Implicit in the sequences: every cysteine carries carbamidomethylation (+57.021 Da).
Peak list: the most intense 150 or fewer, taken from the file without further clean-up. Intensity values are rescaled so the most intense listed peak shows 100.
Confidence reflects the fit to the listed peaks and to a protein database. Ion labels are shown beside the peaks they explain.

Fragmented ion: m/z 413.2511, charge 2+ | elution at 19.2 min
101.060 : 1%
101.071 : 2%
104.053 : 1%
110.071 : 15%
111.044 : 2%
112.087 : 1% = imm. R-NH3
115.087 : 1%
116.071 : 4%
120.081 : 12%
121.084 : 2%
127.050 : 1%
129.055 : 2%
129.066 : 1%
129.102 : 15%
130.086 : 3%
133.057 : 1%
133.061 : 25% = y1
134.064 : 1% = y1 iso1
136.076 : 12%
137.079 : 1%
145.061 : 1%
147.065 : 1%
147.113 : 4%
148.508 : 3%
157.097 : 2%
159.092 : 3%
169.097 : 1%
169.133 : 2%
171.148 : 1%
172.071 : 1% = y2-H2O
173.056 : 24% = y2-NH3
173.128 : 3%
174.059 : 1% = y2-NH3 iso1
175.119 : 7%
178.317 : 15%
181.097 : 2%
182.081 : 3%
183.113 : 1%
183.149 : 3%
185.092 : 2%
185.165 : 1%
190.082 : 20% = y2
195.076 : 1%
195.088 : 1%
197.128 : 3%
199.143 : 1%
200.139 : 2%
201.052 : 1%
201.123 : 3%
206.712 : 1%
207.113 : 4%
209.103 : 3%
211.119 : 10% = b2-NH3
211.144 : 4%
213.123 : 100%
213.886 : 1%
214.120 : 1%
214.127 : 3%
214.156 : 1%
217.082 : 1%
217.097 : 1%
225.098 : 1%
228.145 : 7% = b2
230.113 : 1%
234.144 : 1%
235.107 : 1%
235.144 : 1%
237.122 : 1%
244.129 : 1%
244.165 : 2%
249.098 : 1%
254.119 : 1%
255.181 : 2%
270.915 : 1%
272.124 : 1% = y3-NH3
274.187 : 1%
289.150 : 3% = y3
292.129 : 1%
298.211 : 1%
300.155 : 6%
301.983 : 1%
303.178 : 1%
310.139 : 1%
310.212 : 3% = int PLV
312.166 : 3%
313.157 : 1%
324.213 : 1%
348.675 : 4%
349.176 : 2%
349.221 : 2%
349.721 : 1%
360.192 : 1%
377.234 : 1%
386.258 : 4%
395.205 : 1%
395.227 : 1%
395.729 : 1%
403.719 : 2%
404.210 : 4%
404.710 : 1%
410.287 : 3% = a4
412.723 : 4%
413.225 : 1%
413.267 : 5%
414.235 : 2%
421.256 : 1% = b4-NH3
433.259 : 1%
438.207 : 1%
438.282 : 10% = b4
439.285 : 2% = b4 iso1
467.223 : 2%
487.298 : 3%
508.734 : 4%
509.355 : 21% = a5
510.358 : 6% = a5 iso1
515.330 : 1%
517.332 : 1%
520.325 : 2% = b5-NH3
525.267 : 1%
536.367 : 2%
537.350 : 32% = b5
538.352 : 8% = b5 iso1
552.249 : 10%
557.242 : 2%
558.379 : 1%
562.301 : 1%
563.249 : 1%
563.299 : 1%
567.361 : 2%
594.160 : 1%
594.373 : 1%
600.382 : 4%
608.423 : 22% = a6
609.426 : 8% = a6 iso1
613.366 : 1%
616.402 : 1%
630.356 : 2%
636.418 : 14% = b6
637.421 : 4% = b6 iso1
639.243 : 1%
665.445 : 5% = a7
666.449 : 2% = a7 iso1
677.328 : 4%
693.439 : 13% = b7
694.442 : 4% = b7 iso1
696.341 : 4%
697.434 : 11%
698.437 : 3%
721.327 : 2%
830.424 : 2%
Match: ARPLVVGN (prob. 98%)
PTMs: none
Formula: C36H64N12O10
Theoretical neutral mass: 824.4868 Da
Intensity explained: 38%
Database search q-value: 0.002
Observed mass: 824.488 Da

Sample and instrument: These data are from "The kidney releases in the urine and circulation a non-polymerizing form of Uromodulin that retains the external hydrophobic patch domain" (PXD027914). Experimental condition: organism: Homo sapiens; method: Orbitrap Fusion Lumos, trypsin digest, EThcD. Protein cleavage by trypsin. The fragments were produced by HCD.